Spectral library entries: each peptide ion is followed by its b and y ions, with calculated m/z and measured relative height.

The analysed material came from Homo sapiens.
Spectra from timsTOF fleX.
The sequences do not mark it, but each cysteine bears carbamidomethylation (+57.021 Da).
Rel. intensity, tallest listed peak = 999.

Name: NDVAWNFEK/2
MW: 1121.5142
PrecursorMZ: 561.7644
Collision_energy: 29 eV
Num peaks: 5
723.346 486 y5+
794.383 675 y6+
847.373 999 b7+
893.452 918 y7+
1008.479 729 y8+

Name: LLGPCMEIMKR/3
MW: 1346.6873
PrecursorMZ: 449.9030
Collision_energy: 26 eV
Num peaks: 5
676.381 679 y5+
807.422 999 y6+
967.452 641 y7+
1064.505 754 y8+
1121.526 584 y9+

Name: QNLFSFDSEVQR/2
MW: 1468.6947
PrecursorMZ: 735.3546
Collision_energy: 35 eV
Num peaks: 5
737.362 396 b6+
880.416 413 y7+
967.448 999 y8+
1114.516 719 y9+
1341.643 83 y11+

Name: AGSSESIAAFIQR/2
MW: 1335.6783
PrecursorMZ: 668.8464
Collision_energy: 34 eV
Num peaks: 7
632.289 144 b7+
703.326 762 b8+
905.520 999 y8+
921.431 423 b10+
1034.515 220 b11+
1034.563 322 y9+
1121.595 229 y10+

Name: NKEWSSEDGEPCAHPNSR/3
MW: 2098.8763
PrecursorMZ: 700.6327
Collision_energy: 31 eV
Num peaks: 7
620.262 215 y11++
864.855 187 y15++
929.376 999 y16++
938.426 579 y8+
976.401 243 b8+
1033.422 448 b9+
1162.465 261 b10+

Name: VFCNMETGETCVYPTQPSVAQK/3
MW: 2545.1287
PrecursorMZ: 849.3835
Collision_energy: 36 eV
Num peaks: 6
947.946 999 y17++
955.521 888 y9+
1068.412 851 b9+
1070.488 555 y19++
1118.584 980 y10+
1169.460 222 b10+

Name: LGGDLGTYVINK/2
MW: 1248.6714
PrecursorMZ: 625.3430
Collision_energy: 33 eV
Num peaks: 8
777.378 528 b8+
794.441 773 y7+
876.446 811 b9+
907.525 452 y8+
989.530 999 b10+
1022.552 415 y9+
1079.573 490 y10+
1136.595 792 y11+

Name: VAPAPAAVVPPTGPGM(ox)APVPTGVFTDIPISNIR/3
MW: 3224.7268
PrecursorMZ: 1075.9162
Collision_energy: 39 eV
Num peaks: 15
776.466 102 b9+
812.499 121 y7+
863.480 270 y16++
873.519 116 b10+
898.999 270 y17++
927.526 125 y8+
970.572 218 b11+
1001.027 293 y19++
1028.573 177 y9+
1049.554 125 y20++
1071.620 112 b12+
1078.064 395 y21++
1128.588 135 y22++
1175.642 246 y10+
1225.694 999 b14+

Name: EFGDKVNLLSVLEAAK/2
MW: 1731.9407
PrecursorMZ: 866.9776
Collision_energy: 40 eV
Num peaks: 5
676.330 999 b6+
903.457 807 b8+
1016.541 960 b9+
1057.625 922 y10+
1202.642 461 b11+